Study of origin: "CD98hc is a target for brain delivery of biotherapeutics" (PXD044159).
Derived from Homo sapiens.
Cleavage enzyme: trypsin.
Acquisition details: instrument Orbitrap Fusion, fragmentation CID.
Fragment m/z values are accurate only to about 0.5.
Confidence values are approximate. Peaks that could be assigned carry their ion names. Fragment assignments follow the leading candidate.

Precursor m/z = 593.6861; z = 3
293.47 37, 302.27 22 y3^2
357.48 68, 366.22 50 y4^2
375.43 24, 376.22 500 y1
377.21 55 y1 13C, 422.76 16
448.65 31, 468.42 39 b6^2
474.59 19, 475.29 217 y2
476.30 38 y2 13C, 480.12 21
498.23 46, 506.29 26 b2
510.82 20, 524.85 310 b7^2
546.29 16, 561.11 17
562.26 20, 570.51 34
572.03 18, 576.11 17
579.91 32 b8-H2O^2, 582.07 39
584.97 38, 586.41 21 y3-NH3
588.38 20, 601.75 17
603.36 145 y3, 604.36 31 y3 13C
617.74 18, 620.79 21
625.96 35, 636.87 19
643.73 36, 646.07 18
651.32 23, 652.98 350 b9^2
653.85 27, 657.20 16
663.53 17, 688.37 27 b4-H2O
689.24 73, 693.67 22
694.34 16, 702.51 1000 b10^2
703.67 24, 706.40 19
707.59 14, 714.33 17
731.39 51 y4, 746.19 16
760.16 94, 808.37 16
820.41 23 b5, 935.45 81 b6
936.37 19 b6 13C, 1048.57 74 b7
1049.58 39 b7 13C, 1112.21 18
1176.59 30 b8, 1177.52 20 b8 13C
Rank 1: [TMT6plex]-YISLNDLQQVK[TMT6plex]
ID confidence: high, 99%
Modified residues: a TMT 6/10/11-plex tag on the N-terminus and a TMT 6/10/11-plex tag on K11 | Monoisotopic mass: 1778.0344 Da | Explained intensity: 75% | Protein match: Glycerophosphocholine cholinephosphodiesterase ENPP6 (ENPP6, Q6UWR7) | Location: 258-268 | Protein's organism: Homo sapiens | Measured neutral mass: 1778.036 Da | Order not shown by the fragments: Y1-I2, S3-N5